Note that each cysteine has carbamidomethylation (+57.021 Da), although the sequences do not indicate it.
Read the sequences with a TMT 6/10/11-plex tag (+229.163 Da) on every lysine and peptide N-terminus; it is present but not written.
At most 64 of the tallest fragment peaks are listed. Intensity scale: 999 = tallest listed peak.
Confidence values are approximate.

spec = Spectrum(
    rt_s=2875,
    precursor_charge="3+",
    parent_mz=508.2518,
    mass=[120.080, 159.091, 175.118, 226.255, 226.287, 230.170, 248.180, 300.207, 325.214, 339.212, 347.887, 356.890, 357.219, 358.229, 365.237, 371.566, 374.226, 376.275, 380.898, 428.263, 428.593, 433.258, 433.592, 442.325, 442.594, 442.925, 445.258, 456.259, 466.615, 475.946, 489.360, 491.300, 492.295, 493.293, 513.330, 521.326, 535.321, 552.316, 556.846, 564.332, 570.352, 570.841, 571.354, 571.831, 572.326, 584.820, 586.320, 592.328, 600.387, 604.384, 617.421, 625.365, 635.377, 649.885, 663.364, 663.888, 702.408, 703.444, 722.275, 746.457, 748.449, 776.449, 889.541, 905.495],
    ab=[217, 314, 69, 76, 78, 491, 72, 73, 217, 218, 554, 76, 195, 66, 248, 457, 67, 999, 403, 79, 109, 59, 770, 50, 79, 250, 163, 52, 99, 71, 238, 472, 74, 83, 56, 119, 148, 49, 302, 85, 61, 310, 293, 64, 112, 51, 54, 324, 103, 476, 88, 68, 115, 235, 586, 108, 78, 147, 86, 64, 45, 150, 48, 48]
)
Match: VLEMVEECER
Assignment confidence: fairly high
Runners-up: none in contention
Elemental formula: C60[13C]4H108N15[15N]O22S2; Calculated monoisotopic mass: 1521.7370 Da; Precursor error: -2.3 ppm; Explained intensity: 6%; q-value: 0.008; Observed mass: 1521.734 Da; Residues whose order the peaks leave open: V1-L2, E3-M4, E6-E9
Matched peaks: {"175.118": "y1", "230.170": "intact tag", "442.325": "b2", "702.408": "b4", "722.275": "y5"}

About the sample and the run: The biological material was derived from Homo sapiens. The sample: strain: SaOS-2; material: osteosarcoma cells; tmt mix: MST4 overexpression and empty vector control, three replicates each. Proteins were proteolysed with trypsin. Note that the data were acquired on Orbitrap Fusion with HCD fragmentation.